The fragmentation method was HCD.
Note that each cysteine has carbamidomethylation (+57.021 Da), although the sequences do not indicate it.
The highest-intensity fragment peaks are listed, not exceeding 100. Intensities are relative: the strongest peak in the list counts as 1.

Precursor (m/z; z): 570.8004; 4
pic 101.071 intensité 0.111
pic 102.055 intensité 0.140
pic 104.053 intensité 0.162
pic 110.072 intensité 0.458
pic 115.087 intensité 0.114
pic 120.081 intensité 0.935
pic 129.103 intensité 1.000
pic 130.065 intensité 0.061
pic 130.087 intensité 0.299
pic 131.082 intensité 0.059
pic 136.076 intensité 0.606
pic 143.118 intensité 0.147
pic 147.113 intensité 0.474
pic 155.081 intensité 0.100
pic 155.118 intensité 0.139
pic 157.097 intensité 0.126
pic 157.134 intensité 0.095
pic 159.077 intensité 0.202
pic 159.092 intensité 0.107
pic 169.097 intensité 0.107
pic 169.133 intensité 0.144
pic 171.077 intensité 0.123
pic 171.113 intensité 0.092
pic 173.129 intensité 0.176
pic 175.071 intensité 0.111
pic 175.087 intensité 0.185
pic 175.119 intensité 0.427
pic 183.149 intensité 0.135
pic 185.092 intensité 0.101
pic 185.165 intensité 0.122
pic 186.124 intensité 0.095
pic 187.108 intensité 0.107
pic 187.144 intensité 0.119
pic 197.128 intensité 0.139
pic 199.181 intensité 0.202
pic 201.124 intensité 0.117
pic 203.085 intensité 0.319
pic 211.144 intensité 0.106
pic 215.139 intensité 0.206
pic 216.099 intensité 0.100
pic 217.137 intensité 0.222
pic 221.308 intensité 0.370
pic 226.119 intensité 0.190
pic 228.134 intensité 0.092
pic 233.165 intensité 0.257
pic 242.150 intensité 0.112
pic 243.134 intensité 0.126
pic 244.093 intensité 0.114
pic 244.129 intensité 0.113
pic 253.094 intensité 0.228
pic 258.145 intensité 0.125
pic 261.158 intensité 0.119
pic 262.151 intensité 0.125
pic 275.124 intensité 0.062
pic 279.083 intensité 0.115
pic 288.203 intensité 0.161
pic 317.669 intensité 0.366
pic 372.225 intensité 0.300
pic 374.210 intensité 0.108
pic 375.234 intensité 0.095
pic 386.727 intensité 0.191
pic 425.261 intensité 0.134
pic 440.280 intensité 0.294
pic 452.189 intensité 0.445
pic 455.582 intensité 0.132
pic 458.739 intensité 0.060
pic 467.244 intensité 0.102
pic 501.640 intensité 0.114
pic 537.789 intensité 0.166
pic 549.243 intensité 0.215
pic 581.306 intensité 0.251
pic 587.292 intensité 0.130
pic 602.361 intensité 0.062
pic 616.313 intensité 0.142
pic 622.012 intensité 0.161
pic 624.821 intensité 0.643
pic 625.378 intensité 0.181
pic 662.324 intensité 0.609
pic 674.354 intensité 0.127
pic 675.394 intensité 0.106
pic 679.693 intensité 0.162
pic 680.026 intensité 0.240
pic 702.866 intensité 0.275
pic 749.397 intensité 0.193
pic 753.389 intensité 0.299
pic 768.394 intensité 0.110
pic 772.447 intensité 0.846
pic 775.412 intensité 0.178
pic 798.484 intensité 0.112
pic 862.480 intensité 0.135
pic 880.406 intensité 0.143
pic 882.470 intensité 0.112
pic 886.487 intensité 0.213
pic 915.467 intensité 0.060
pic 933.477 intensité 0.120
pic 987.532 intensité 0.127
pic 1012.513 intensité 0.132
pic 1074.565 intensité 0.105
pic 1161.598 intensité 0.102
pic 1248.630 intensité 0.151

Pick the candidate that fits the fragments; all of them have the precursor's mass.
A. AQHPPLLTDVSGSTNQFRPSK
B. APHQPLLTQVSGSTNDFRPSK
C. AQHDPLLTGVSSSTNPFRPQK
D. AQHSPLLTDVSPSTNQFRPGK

C, that is, AQHDPLLTGVSSSTNPFRPQK. The number of matched b and y ions is 2 for A, 3 for B, 23 for C and 3 for D.

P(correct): 0.99
Ions assigned:
immonium Q	101.071
immonium H	110.072
immonium F	120.081
y1-18	129.103
y1-17	130.087
internal TG-28	131.082
y1	147.113
internal GV	157.097
internal TG	159.077
internal VS-18	169.097
internal SS	175.071
internal PL-28	183.149
internal VS	187.108
internal LT-28	187.144
internal LT-18	197.128
internal PL	211.144
internal LT	215.139
internal TN	216.099
internal PQ	226.119
internal GVS	244.129
internal HD	253.094
y2-17	258.145
b5(2+)	275.124
y3	372.225
y6(2+)	386.727
b4	452.189
b9(2+)	467.244
y9(2+)	537.789
b5	549.243
y10(2+)	581.306
y11-17(2+)	616.313
y11(2+)	624.821
b6	662.324
y12(2+)	674.354
y5	675.394
y13(2+)	702.866
y14(2+)	753.389
y6	772.447
b7	775.412
y7	886.487
b9-18	915.467
b9	933.477
y8	987.532
y9	1074.565
y10	1161.598
y11	1248.630